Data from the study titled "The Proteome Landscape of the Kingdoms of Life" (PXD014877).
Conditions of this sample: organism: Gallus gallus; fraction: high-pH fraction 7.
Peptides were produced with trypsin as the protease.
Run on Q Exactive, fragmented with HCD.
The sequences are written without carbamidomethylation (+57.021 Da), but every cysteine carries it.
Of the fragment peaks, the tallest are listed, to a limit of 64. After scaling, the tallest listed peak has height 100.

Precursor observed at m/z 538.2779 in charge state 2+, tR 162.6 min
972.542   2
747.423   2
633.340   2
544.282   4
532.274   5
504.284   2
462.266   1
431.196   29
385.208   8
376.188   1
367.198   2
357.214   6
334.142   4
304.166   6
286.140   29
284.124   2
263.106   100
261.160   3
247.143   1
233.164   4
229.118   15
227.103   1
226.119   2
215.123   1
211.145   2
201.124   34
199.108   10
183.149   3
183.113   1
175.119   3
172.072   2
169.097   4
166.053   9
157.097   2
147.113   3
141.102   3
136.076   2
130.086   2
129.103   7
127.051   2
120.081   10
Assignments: 166.053 [y1 +M(ox)] | 263.106 [y2 +P] | 334.142 [y3 +A] | 431.196 [y4 +P] | 544.282 [y5 +I] | 229.118 [b2 +DL] | 286.140 [b3 +G] | 385.208 [b4 +V] | 532.274 [b5 +F] | 199.108 [y2-CH4SO] | 367.198 [b4-H2O] | 201.124 [a2] | 357.214 [a4] | 504.284 [a5] | 129.103 [int. GV-CO] | 141.102 [int. PA-CO] | 157.097 [int. GV] | 169.097 [int. PA] | 183.149 [int. IP-CO] | 211.145 [int. IP] | 233.164 [int. FI-CO] | 247.143 [int. VF] | 261.160 [int. FI] | 304.166 [int. GVF] | 120.081 [imm. F]
Likeliest peptide: DLGVFIPAPM(ox)
Conf.: confident, 99%
Next best: nothing close
Modified residues: oxidation on M10
Monoisotopic mass: 1074.5420 Da
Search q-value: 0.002
Precursor neutral mass: 1074.541 Da
Stretches of unproven order: D1-L2